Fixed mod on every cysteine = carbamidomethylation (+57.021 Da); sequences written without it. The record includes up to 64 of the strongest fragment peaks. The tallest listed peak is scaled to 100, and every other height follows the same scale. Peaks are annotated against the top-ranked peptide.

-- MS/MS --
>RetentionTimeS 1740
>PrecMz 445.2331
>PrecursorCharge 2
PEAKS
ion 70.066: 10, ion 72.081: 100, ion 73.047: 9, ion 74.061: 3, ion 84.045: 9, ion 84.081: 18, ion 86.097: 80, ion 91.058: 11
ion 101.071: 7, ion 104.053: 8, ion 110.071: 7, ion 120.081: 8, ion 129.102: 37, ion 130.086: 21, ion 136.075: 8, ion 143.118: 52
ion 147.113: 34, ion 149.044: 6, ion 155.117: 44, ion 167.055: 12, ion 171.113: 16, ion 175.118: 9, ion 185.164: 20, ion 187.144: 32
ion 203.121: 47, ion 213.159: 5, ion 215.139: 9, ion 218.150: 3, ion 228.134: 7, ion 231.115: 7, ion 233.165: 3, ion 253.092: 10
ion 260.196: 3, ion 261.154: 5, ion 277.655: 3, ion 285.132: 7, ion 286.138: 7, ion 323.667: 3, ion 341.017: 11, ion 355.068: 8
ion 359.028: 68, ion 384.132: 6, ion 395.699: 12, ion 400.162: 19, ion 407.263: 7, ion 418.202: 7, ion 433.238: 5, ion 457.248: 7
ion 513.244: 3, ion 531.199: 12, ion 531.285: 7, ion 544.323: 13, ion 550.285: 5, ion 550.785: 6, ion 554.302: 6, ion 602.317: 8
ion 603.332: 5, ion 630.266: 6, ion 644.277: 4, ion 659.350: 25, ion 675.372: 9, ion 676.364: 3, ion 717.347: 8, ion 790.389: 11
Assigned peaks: 72.081 is V immonium, 86.097 is L/I immonium, 203.121 is a2, 129.102 is y1-H2O, 147.113 is y1, 659.350 is y5, 130.086 is y1-NH3, 400.162 is internal DHF, 84.081 is K-NH3 immonium, 544.323 is y4, 395.699 is y6++, 531.199 is internal MDHF, 790.389 is y6, 253.092 is internal DH, 120.081 is F immonium, 104.053 is M immonium, 110.071 is H immonium, 407.263 is y3, 285.132 is internal HF, 231.115 is b2, 384.132 is internal MDH, 630.266 is b5, 513.244 is internal DHFI, 260.196 is y2
Matches:
- VMDHFIK [99%]
Modified residues: none
Formula: C41H64N10O10S
Error: -1.2 ppm
Explained intensity: 52%
Bonds covered: 6 of 6
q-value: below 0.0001
Protein: Delta-aminolevulinic acid dehydratase (100120866, A0A7M7G5S9)
Protein positions: 568-574
Species: Nasonia vitripennis
Neutral mass: 888.452 Da

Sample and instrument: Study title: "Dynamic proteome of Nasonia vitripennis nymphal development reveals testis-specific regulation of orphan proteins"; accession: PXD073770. The biological source of the sample is Nasonia vitripennis. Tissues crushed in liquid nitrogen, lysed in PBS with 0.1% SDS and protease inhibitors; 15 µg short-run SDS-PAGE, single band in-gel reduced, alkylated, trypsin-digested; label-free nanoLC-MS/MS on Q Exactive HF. Proteins were cut into peptides with trypsin. Instrument for these spectra: Q Exactive HF.